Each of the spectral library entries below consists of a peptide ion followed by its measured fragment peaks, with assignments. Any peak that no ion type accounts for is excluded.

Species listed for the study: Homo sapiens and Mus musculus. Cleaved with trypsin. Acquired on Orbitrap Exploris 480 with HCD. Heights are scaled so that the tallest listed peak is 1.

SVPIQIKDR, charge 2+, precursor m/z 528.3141
159.11 [0.663] [a2]; 175.12 [0.261] [y1]; 183.15 [0.483] [PI-CO internal]
187.11 [0.105] [b2]; 211.14 [0.180] [PI internal]; 290.15 [0.054] [y2]
321.19 [0.060] [y5-H2O²⁺]; 321.69 [0.066] [y5-NH3²⁺]; 330.20 [0.080] [y5²⁺]
339.20 [0.109] [PIQ internal]; 386.74 [0.141] [y6²⁺]; 418.24 [0.074] [y3]
426.75 [0.072] [y7-NH3²⁺]; 435.26 [1.000] [y7²⁺]; 514.30 [0.069] [y4-NH3]
531.33 [0.196] [y4]; 641.37 [0.070] [y5-H2O]; 642.36 [0.098] [y5-NH3]
659.38 [0.677] [y5]; 772.47 [0.228] [y6]; 869.52 [0.682] [y7]
Certainty: 99%

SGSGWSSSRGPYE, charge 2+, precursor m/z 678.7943
136.08 [0.198] [immonium Y]; 145.06 [0.238] [b2]; 148.06 [0.120] [y1]
159.09 [0.487] [immonium W]; 708.34 [0.166] [y6]; 795.36 [0.337] [y7]
882.39 [1.000] [y8]; 1068.47 [0.159] [y9]
Certainty: 99%